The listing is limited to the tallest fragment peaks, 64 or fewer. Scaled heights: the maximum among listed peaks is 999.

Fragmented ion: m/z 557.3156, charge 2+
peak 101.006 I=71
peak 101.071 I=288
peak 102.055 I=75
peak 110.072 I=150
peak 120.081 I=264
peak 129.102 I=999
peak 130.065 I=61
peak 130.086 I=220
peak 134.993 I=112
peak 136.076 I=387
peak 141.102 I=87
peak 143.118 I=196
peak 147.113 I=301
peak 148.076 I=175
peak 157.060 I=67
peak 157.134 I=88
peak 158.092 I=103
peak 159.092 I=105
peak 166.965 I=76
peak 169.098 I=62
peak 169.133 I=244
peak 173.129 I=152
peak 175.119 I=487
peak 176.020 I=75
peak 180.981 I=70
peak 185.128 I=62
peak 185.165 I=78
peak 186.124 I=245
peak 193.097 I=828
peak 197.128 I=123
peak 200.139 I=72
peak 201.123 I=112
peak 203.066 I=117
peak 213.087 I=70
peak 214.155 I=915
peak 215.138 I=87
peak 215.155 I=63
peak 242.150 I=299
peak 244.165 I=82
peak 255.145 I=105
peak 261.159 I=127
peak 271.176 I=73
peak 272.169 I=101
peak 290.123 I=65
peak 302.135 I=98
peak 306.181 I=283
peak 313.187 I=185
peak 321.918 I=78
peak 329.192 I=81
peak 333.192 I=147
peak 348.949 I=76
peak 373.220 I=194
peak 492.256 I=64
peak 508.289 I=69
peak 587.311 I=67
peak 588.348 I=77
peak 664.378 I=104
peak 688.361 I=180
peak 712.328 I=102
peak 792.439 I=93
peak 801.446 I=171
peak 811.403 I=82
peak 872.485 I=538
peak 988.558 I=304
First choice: [Carbamidomethyl]-AIALTVDTPR
Confidence: 70%
Also possible: -
Measured neutral mass: 1112.617 Da
Labelled peaks:
  101.071 a(1)
  158.092 y(1)-NH3
  175.119 y(1)
  214.155 a(2)
  242.150 b(2)
  255.145 y(2)-NH3
  272.169 y(2)
  313.187 b(3)
  373.220 y(3)
  587.311 y(5)
  688.361 y(6)
  801.446 y(7)
  872.485 y(8)

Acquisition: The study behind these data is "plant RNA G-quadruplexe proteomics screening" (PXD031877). Sample origin: Arabidopsis thaliana. Sample conditions: material: 7-day-old seedling lysate. Digested with trypsin. Spectra from Q Exactive HF-X.